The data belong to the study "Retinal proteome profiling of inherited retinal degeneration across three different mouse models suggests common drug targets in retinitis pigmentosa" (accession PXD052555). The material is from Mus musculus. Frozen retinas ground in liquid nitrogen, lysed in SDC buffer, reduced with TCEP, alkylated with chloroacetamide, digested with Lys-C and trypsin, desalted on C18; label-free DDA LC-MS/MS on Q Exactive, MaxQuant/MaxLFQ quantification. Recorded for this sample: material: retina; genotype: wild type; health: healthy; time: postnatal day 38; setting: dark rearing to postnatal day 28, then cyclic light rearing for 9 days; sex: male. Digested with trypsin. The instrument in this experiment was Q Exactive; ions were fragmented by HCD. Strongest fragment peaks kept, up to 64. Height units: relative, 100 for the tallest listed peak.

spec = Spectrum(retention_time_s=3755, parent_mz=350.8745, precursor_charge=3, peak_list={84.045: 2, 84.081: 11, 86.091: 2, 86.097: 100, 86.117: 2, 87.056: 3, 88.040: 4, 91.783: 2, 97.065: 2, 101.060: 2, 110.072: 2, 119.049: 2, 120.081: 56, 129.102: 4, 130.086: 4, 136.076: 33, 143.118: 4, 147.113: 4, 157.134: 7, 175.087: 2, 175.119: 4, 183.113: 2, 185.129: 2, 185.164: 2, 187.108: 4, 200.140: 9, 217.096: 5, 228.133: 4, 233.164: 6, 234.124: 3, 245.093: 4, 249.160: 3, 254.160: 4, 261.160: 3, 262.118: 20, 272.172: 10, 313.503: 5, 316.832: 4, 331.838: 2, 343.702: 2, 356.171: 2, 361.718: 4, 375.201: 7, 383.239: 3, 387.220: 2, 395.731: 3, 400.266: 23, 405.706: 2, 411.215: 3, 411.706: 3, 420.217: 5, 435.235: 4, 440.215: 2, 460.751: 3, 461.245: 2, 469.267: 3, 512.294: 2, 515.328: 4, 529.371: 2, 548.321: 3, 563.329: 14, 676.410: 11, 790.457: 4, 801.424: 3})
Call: IFNLYPRK 99%
Calculated mass: 1049.6022 Da
Share of listed intensity explained: 74%
Backbone bonds with an ion: 6 of 7
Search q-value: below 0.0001
Assignments:
84.081 imm. K-17
86.097 imm. L/I
87.056 imm. N
120.081 imm. F
129.102 y1-18
130.086 y1-17
136.076 imm. Y
147.113 y1
200.140 int NL-28
228.133 int NL
233.164 a2
234.124 int FN-28
254.160 int PR
261.160 b2
262.118 int FN
375.201 b3
383.239 y3-17
387.220 y6-17(2+)
395.731 y6(2+)
400.266 y3
460.751 y7-17(2+)
469.267 y7(2+)
563.329 y4
676.410 y5
790.457 y6